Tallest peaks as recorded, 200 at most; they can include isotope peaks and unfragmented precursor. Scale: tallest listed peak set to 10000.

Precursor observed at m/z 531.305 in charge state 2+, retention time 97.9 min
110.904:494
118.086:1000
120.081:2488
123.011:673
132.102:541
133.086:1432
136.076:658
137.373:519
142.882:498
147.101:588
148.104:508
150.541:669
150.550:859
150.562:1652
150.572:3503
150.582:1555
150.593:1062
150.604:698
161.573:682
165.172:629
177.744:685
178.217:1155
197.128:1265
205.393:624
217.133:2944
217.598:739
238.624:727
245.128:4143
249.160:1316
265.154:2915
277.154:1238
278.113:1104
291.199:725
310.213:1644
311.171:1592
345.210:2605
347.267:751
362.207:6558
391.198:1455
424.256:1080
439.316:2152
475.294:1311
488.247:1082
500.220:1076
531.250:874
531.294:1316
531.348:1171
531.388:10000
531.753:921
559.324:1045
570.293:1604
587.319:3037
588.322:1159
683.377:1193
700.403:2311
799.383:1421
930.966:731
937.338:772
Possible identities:
  IYNPVIPFV | 99%
Theoretical neutral mass: 1060.5957 Da
Matched intensity: 39%
Bonds covered: 7 of 8
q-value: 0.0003
From protein: Galectin-8 (LGALS8, O00214)
Residues: 12-20
Species: Homo sapiens
Residues whose order the peaks leave open: I1-Y2
Peak annotations: 118.086 y1; 265.154 y2; 362.207 y3; 475.294 y4; 277.154 b2; 391.198 b3; 488.247 b4; 587.319 b5; 700.403 b6; 570.293 b5-NH3; 683.377 b6-NH3; 249.160 a2; 559.324 a5; 310.213 int(PVI); 311.171 int(NPV); 424.256 int(NPVI); 120.081 Imm-F; 136.076 Imm-Y; 588.322 b5 iso1

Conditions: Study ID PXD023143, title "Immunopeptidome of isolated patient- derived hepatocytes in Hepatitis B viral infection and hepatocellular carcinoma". The sample material stems from Homo sapiens. Sample details: extract: HLA-I bound peptides (immunoprecipitation). Peptides analyzed as is, no protease digest. Spectra from Orbitrap Fusion Lumos, fragmentation method HCD.